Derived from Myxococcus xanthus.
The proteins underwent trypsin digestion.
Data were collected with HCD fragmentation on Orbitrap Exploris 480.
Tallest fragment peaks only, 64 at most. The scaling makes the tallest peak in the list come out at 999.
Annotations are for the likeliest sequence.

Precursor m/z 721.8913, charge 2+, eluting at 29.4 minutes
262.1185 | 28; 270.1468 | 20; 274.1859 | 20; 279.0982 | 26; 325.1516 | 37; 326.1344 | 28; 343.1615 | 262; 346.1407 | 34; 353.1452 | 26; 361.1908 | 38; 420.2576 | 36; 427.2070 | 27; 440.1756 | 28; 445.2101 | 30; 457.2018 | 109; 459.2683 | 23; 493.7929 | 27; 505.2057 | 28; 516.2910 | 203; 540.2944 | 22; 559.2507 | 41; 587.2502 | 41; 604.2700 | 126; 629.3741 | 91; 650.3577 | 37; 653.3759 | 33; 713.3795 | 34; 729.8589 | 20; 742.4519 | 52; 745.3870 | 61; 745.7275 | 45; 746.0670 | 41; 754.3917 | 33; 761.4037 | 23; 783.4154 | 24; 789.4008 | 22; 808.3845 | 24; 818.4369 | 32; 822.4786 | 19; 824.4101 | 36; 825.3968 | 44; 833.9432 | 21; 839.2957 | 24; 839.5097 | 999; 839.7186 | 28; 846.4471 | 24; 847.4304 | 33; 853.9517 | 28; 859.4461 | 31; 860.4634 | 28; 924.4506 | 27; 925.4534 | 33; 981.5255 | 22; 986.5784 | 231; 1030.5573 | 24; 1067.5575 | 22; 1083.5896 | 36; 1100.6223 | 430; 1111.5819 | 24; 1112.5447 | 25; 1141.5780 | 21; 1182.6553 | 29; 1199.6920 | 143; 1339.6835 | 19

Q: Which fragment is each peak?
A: y2 274.1859; y4 459.2683; y5 516.2910; y6 629.3741; y7 742.4519; y8 839.5097; y8(2+) 420.2576; y9 986.5784; y9(2+) 493.7929; y10 1100.6223; y11 1199.6920; b3 343.1615; b4 457.2018; b5 604.2700; y8-NH3 822.4786; y10-NH3 1083.5896; y11-NH3 1182.6553; b3-H2O 325.1516; b3-NH3 326.1344; b4-NH3 440.1756; b5-NH3 587.2502; precursor-NH3(2+) 713.3795; internal-NF 262.1185

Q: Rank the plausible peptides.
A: NEVNFPLLGANVR, probability 0.99

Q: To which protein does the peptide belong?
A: Bifunctional metallophosphatase/5'-nucleotidase (HNV28_15435, A0A7Y4IIY5), residues 154 to 166.